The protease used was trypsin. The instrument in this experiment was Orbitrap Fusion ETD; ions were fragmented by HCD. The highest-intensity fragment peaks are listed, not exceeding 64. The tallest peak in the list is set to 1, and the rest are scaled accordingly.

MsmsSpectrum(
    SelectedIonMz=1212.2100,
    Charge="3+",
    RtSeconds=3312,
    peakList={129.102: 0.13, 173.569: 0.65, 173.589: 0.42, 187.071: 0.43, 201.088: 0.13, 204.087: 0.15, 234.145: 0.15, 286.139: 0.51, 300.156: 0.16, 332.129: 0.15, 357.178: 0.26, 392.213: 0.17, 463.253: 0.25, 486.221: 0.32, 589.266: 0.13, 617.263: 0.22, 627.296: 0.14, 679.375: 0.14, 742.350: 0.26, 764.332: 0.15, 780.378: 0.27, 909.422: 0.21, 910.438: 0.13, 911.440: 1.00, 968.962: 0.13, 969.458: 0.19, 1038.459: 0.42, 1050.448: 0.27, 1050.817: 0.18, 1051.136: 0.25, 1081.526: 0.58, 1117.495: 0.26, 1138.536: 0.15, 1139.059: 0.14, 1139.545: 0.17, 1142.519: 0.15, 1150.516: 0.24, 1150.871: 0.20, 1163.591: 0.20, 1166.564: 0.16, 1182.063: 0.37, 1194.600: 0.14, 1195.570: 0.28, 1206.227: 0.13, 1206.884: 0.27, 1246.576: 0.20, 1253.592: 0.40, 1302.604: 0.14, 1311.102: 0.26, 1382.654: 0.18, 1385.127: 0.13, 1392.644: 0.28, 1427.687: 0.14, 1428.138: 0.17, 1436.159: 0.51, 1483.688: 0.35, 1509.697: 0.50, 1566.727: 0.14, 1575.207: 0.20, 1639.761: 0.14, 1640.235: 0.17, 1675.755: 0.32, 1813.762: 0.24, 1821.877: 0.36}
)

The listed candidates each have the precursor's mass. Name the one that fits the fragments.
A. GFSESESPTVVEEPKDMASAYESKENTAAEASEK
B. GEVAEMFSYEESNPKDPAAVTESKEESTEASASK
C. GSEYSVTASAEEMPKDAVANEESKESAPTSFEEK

B - GEVAEMFSYEESNPKDPAAVTESKEESTEASASK. Series b and y, matched ions: 0 for A, 33 for B and 0 for C.

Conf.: 0.99
Fragment ions: y1-H2O = 129.102 | b2 = 187.071 | internal AE = 201.088 | y2 = 234.145 | b3 = 286.139 | internal EVA = 300.156 | internal AEM = 332.129 | b4 = 357.178 | y4 = 392.213 | y5 = 463.253 | b5 = 486.221 | a6 = 589.266 | b6 = 617.263 | y12++ = 627.296 | y14++ = 742.350 | b7 = 764.332 | y8 = 780.378 | y9 = 909.422 | y18++ = 911.440 | y19++ = 968.962 | y19++ isotope = 969.458 | y10 = 1038.459 | y21++ = 1081.526 | y22++ = 1138.536 | y11 = 1166.564 | y23++ = 1182.063 | precursor-H2O+++ = 1206.227 | y24++ = 1246.576 | y12 = 1253.592 | y25-NH3++ = 1302.604 | y25++ = 1311.102 | y13 = 1382.654 | y26++ = 1392.644 | b26++ = 1428.138 | y27++ = 1436.159 | y14 = 1483.688 | y28++ = 1509.697 | y29-NH3++ = 1566.727 | y29++ = 1575.207 | y30++ = 1639.761 | b16 = 1813.762 | y18 = 1821.877